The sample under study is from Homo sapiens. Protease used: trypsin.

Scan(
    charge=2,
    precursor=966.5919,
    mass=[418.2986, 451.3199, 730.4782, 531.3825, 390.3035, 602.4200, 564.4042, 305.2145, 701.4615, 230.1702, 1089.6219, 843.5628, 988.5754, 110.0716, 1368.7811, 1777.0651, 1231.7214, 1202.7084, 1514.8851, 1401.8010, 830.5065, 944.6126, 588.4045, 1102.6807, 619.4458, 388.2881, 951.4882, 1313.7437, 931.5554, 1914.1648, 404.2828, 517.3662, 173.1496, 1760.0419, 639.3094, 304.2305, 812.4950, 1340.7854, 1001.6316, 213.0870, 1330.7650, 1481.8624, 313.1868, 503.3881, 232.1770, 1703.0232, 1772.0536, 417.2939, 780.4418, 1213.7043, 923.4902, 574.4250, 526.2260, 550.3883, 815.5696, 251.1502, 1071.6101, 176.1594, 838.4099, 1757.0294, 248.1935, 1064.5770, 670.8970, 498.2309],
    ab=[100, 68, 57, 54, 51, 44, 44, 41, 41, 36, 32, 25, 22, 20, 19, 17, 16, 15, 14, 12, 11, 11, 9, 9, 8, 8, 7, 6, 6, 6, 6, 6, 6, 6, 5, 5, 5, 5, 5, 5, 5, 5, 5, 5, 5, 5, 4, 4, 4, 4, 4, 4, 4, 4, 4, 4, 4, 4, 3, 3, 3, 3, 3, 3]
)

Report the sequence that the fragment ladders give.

Precursor m/z 966.5919 at 2+ works out to 1931.169 Da neutral mass.

y ladder, starting at 19.018 for water plus a proton, read from the C-terminus:
y1 451.3199: +432.3021 = K(+304.21)
y2 564.4042: +113.0843 = L/I
y3 701.4615: +137.0573 = H
y4 830.5065: +129.0450 = E
y5 931.5554: +101.0489 = T
y6 988.5754: +57.0200 = G
y7 1089.6219: +101.0465 = T
y8 1202.7084: +113.0865 = L/I
y9 1330.7650: +128.0566 = Q
y10 1401.8010: +71.0360 = A
y11 1514.8851: +113.0841 = L/I
Beyond the last y ion, up to the whole peptide (MH+): 417.29 = L/I with the terminal +304.21

Beginning at a proton (1.007), read the b ions from the N-terminus:
b1 418.2986: +417.2913 = L/I with the terminal +304.21
b2 531.3825: +113.0839 = L/I
b3 602.4200: +71.0375 = A
b4 730.4782: +128.0582 = Q
b5 843.5628: +113.0846 = L/I
b6 944.6126: +101.0498 = T
b7 1001.6316: +57.0190 = G
b8 1102.6807: +101.0491 = T
b9 1231.7214: +129.0407 = E
b10 1368.7811: +137.0597 = H
b11 1481.8624: +113.0813 = L/I
Difference between MH+ less water and the last b ion: 432.30 = K(+304.21)

The match is [+304.2071]-ILAQITGTEHLK[+304.2071] (calculated mass 1931.170 Da). The mass differences alone cannot distinguish L from I.

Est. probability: 99%
Peak annotations: 110.0716 -> imm. H, 251.1502 -> internal HL, 305.2145 -> tag ion, 313.1868 -> internal LAQ, 390.3035 -> a1, 418.2986 -> b1, 451.3199 -> y1, 503.3881 -> a2, 531.3825 -> b2, 564.4042 -> y2, 574.4250 -> a3, 602.4200 -> b3, 701.4615 -> y3, 730.4782 -> b4, 812.4950 -> y4-H2O, 815.5696 -> a5, 830.5065 -> y4, 843.5628 -> b5, 931.5554 -> y5, 944.6126 -> b6, 988.5754 -> y6, 1001.6316 -> b7, 1071.6101 -> y7-H2O, 1089.6219 -> y7, 1102.6807 -> b8, 1202.7084 -> y8, 1213.7043 -> b9-H2O, 1231.7214 -> b9, 1313.7437 -> y9-NH3, 1330.7650 -> y9, 1340.7854 -> a10, 1368.7811 -> b10, 1401.8010 -> y10, 1481.8624 -> b11, 1514.8851 -> y11